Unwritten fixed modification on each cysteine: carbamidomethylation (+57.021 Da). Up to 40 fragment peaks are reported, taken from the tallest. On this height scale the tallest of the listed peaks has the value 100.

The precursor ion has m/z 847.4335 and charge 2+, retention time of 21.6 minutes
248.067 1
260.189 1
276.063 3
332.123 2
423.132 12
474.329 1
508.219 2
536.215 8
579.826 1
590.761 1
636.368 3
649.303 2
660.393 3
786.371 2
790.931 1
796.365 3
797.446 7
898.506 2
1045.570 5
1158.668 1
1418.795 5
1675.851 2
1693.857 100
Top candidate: DCFIIFTHGETLLK
Reliability: almost certain, 99%
PTMs: only the fixed ones
Chemical formula: C78H120N18O22S
Calculated mass: 1692.8545 Da
Explained intensity: 94%
Backbone bonds with an ion: 8 of 13
Species: Saccharomyces cerevisiae
Measured neutral mass: 1692.852 Da
Fragment ions:
248.067  a2
276.063  b2
423.132  b3
474.329  y4
508.219  a4
536.215  b4
579.826  y10 2+
636.368  y11 2+
649.303  b5
660.393  y6
796.365  b6
797.446  y7
898.506  y8
1045.570  y9
1158.668  y10
1418.795  y12
1693.857  precursor

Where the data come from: Sample origin: Saccharomyces cerevisiae. The sample: strain: BY4741; material: isolated vacuoles; genotype: vps35 deletion; time: stationary phase. Enzyme used for proteolysis: trypsin. The spectra were recorded on timsTOF Pro.